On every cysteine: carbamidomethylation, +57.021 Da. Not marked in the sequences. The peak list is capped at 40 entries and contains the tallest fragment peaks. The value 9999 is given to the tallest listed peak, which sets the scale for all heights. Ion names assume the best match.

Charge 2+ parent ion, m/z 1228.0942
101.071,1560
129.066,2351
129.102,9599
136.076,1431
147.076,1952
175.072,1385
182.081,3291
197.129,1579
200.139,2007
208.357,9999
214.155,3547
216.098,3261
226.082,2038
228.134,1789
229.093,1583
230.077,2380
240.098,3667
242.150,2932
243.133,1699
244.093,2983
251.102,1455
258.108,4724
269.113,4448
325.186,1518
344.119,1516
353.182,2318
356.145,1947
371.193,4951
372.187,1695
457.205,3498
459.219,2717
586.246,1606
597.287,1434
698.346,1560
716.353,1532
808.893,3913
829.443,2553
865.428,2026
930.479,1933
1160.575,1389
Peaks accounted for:
182.081  y1+
269.113  y2+
356.145  y3+
597.287  y5+
244.093  b2+
372.187  b3+
459.219  b4+
716.353  b6+
829.443  b7+
1160.575  b10+
808.893  b14++
865.428  b15++
251.102  y2-H2O+
226.082  b2-H2O+
698.346  b6-H2O+
216.098  a2+
344.119  int(DNN)
353.182  int(IEQ-H2O)
371.193  int(IEQ)
457.205  int(IDNN)
101.071  Imm-Q
136.076  Imm-Y
Sequence: NEKSKELTTEIDNNIEQISSY
Est. probability: 99%
Chemical formula: C103H167N27O42
Monoisotopic mass: 2454.1762 Da
Mass error: -1.0 ppm
Explained intensity: 49%
Source protein: Keratin, type I cytoskeletal 10 (KRT10, P13645)
Organism: Homo sapiens

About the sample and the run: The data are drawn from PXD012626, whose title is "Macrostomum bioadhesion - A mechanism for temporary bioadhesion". Derived from Macrostomum lignano. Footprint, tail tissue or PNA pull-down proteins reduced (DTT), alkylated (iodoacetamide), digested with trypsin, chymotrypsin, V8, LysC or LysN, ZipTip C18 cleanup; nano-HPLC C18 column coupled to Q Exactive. The sample: strain: DV1; material: adhesive footprints. Protease for the digest: chymotrypsin. Instrument and fragmentation method: Q Exactive, HCD.